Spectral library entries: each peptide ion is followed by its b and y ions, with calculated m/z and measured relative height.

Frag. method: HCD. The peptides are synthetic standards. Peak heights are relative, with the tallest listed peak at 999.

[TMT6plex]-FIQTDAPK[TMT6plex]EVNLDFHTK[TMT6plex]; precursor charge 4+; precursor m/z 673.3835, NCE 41
307.695	260	y3++
376.276	470	y1+
377.239	390	b1+
381.229	60	y4++
438.742	10	y5++
477.323	999	y2+
490.323	320	b2+
614.382	190	y3+
618.381	180	b3+
680.405	50	b8++
719.429	40	b4+
744.927	120	b9++
761.451	70	y4+
794.461	40	b10++
834.456	310	b5+
851.482	80	b11++
876.478	40	y5+
893.517	10	y11++
905.493	90	b6+
908.024	10	b12++
965.538	140	b13++
989.562	10	y6+
1103.605	10	y7+
1331.716	10	y9+

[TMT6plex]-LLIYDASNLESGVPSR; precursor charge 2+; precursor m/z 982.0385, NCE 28
175.119	100	y1+
262.151	20	y2+
343.254	899	b1+
359.204	589	y3+
456.338	999	b2+
458.272	30	y4+
515.294	90	y5+
569.422	939	b3+
602.326	460	y6+
731.368	90	y7+
732.486	270	b4+
844.452	60	y8+
847.513	849	b5+
918.550	140	b6+
958.495	80	y9+
1005.582	80	b7+
1045.527	130	y10+
1116.564	699	y11+
1119.625	70	b8+
1231.591	220	y12+
1361.751	140	b10+
1394.655	400	y13+
1448.783	20	b11+
1505.805	50	b12+
1507.739	190	y14+
1604.873	130	b13+
1620.823	170	y15+

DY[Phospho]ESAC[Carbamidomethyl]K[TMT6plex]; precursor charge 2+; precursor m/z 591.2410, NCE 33
359.064	709	b2+
376.276	739	y1+
488.106	320	b3+
536.306	999	y2+
575.138	120	b4+
607.344	639	y3+
694.376	669	y4+
806.206	50	b6+
823.418	440	y5+

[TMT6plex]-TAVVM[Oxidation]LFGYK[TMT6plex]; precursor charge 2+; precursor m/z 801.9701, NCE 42
331.218	490	b1+
376.276	440	y1+
402.255	999	b2+
501.323	879	b3+
539.339	160	y2+
596.361	320	y3+
600.392	390	b4+
743.429	210	y4+
747.427	50	b5+
856.513	100	y5+
860.511	10	b6+

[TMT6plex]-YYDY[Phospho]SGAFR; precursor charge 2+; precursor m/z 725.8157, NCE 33
175.119	789	y1+
322.187	260	y2+
393.234	659	b1+
450.246	90	y4+
529.703	30	y8++
537.278	60	y5+
556.297	180	b2+
671.324	999	b3+
780.308	769	y6+
895.335	160	y7+
914.353	80	b4+
1001.385	70	b5+
1058.407	639	b6+
1129.444	440	b7+
1276.512	250	b8+

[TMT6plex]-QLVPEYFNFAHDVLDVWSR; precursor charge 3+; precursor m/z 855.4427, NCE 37
120.081	490	imm F
175.119	280	y1+
262.151	60	y2+
358.229	190	b1+
448.230	120	y3+
471.313	390	b2+
547.299	599	y4+
563.786	230	y9++
570.381	999	b3+
599.304	70	y10++
662.326	130	y5+
775.410	200	y6+
788.411	60	b11++
796.477	420	b5+
845.925	70	b12++
874.478	480	y7+
959.540	360	b6+
989.505	559	y8+
1009.515	90	b15++
1106.608	100	b7+
1126.564	410	y9+
1197.601	250	y10+
1220.651	160	b8+
1344.670	100	y11+
1367.720	100	b9+
1458.712	110	y12+

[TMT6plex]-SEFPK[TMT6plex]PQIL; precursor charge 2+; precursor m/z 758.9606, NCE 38
132.102	10	y1+
245.186	10	y2+
317.202	190	b1+
446.245	679	b2+
470.297	200	y4+
524.316	779	b5++
593.313	470	b3+
636.871	999	b7++
690.366	80	b4+
693.413	360	b8++
827.555	70	y5+
924.608	340	y6+
1047.624	90	b5+
1071.676	110	y7+
1200.719	70	y8+

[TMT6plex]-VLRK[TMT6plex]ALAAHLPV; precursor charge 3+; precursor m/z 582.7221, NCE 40
215.139	999	y2+
328.223	20	y3+
329.239	40	b1+
478.344	10	b4++
513.863	30	b5++
570.405	120	b6++
598.424	20	b3+
605.924	400	b7++
641.442	490	b8++
709.464	40	y11++
709.972	280	b9++
766.514	20	b10++
1210.840	20	b7+
1281.877	70	b8+

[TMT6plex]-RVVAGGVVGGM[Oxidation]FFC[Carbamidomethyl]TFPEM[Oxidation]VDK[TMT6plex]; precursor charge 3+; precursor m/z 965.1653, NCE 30
369.207	20	y4++
376.276	310	y1+
386.271	20	b1+
434.782	30	b7++
482.255	549	y6++
484.316	50	b8++
485.340	20	b2+
491.303	220	y2+
512.827	20	b9++
541.338	80	b10++
555.789	160	y7++
584.408	40	b3+
590.371	150	y3+
614.855	280	b11++
655.445	30	b4+
686.328	10	y9++
688.390	260	b12++
712.467	10	b5+
737.406	100	y4+
761.924	260	b13++
769.488	20	b6+
841.939	260	b14++
866.449	90	y5+
868.557	90	b7+
892.463	390	b15++
963.502	999	y6+
965.997	340	b16++
967.625	140	b8+
1024.646	60	b9+
1079.045	70	b18++
1081.668	70	b10+
1110.570	180	y7+
1152.562	20	b19++
1202.097	10	b20++
1211.618	140	y8+
1228.703	60	b11+
1259.610	20	b21++
1371.649	140	y9+
1375.772	50	b12+
1518.717	30	y10+
1522.840	40	b13+
1682.871	10	b14+
1783.918	20	b15+
1930.987	30	b16+

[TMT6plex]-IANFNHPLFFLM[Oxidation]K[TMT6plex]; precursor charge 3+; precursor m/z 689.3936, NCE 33
318.701	50	y3++
343.254	90	b1+
376.276	280	y1+
392.235	30	y4++
414.291	60	b2+
463.756	999	b6++
465.770	70	y5++
512.282	220	b7++
522.312	30	y6++
523.311	320	y2+
528.334	120	b3+
568.824	649	b8++
570.838	470	y7++
636.395	260	y3+
639.367	40	y8++
642.359	440	b9++
675.403	160	b4+
715.893	200	b10++
772.435	90	b11++
783.464	230	y4+
789.446	649	b5+
845.952	20	b12++
926.505	400	b6+
930.532	190	y5+
1043.616	40	y6+
1140.669	130	y7+

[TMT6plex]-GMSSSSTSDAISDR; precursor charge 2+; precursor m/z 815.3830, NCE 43
175.119	999	y1+
287.192	370	b1+
290.146	100	y2+
377.178	110	y3+
418.232	230	b2+
490.262	70	y4+
505.264	150	b3+
561.299	989	y5+
592.296	160	b4+
676.326	50	y6+
679.328	190	b5+
766.360	180	b6+
864.406	40	y8+
867.408	90	b7+
954.440	50	b8+
1038.470	40	y10+
1069.467	529	b9+
1140.504	90	b10+
1212.534	70	y12+
1455.647	70	b13+

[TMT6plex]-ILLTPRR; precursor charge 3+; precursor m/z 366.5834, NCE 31
175.119	450	y1+
214.640	160	y3++
265.164	40	y4++
321.706	30	y5++
331.220	20	y2+
343.254	470	b1+
378.248	200	y6++
428.273	230	y3+
456.338	999	b2+
462.316	90	b6++
529.320	80	y4+
569.422	480	b3+
642.405	60	y5+
670.470	70	b4+
755.489	70	y6+

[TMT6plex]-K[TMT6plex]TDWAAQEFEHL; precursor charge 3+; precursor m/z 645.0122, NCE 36
269.161	470	y2+
294.218	20	b1++
344.742	10	b2++
398.203	50	y3+
402.255	589	b3++
495.295	100	b4++
530.813	280	b5++
545.272	20	y4+
566.332	350	b6++
587.428	20	b1+
630.361	569	b7++
674.314	10	y5+
694.882	999	b8++
768.417	270	b9++
803.503	70	b3+
832.938	310	b10++
873.410	10	y7+
989.582	20	b4+
1060.619	40	b5+
1131.656	70	b6+
1259.715	10	b7+
1388.757	10	b8+

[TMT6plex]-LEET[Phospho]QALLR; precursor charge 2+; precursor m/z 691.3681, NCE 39
175.119	999	y1+
288.203	150	y2+
343.254	450	b1+
401.287	150	y3+
472.297	400	b2+
600.383	220	y5+
601.339	220	b3+